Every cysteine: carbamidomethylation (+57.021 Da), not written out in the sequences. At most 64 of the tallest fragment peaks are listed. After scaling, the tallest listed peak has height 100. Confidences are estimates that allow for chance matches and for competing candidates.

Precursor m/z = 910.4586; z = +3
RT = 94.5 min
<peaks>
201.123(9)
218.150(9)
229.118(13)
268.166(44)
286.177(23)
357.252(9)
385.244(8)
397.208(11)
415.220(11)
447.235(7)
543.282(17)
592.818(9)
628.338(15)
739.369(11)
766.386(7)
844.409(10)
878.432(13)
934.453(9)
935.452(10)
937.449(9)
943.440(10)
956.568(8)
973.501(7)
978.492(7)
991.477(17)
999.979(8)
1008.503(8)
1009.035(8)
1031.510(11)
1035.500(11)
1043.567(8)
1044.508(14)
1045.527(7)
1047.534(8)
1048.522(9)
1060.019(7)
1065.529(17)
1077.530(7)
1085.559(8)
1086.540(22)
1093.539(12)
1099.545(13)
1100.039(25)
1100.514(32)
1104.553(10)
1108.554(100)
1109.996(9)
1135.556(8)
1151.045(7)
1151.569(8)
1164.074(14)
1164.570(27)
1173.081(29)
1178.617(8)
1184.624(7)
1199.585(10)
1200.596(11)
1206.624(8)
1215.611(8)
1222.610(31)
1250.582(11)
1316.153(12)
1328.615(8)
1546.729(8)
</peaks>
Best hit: no confident match

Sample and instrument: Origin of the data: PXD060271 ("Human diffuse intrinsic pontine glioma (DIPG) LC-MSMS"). Sample species: Homo sapiens. enzyme=trypsin. Run on Q Exactive HF, fragmented with HCD.